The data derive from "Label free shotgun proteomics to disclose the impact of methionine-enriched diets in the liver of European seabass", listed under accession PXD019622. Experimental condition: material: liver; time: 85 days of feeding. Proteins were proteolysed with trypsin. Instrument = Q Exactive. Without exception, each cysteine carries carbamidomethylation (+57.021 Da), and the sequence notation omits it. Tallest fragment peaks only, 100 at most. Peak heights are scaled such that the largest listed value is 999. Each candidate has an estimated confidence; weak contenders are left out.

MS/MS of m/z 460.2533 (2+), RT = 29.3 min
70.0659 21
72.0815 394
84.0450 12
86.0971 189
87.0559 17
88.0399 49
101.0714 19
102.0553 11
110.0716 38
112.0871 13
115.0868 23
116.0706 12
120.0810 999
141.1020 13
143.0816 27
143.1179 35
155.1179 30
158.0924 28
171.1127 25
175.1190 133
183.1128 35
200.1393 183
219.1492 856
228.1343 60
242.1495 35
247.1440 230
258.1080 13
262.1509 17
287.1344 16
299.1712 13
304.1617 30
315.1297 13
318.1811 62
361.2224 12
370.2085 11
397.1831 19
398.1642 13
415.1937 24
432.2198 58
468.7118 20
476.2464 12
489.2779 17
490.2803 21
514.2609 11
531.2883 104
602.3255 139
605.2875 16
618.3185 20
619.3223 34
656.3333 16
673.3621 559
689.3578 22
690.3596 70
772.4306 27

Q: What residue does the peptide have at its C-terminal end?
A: Arginine, R.

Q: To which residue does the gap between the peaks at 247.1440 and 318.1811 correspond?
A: The interval measures 71.0371 and matches alanine (A), residue mass 71.0371.

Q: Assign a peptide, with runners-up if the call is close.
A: FVAAVQER
Match confidence: high, 99%

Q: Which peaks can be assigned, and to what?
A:
| m/z | ion |
|---|---|
| 175.12 | y1+ +R |
| 304.16 | y2+ +E |
| 432.22 | y3+ +Q |
| 531.29 | y4+ +V |
| 602.33 | y5+ +A |
| 673.36 | y6+ +A |
| 772.43 | y7+ +V |
| 247.14 | b2+ +FV |
| 318.18 | b3+ +A |
| 158.09 | y1-NH3+ |
| 287.13 | y2-NH3+ |
| 415.19 | y3-NH3+ |
| 514.26 | y4-NH3+ |
| 656.33 | y6-NH3+ |
| 219.15 | a2+ |
| 115.09 | AA-CO internal |
| 143.08 | AA internal |
| 143.12 | VA-CO internal |
| 171.11 | VA internal |
| 242.15 | VAA internal |
| 258.11 | QE internal |
| 370.21 | AAVQ internal |
| 72.08 | imm V |
| 84.05 | imm E-H2O |
| 101.07 | imm Q |
| 102.06 | imm E |
| 112.09 | imm R-NH3 |
| 120.08 | imm F |
Another precursor seems to contribute: NLAENISR [z=2] - b2+ 228.13, y2+ 262.15, b3+ 299.17, y4+ 489.28, y5+ 618.32, y6+ 689.36